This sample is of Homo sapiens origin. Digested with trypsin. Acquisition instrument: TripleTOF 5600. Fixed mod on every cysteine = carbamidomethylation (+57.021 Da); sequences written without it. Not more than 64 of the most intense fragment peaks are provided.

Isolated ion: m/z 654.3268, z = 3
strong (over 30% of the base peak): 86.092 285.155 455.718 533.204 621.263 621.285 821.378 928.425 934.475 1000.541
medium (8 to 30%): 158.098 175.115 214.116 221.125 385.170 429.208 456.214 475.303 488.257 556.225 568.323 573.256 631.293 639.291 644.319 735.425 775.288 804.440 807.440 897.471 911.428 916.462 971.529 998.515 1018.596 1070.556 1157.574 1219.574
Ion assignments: y5 = 621.263 | y7 +TV = 821.378 | y8 +L = 934.475 | b6 = 644.319 | y4-NH3 = 533.204 | y8-H2O = 916.462 | b9-NH3 = 911.428 | int(AVN) = 285.155
Ranked matches: {"QMAEIAVNAVLTVADMER": "60%"}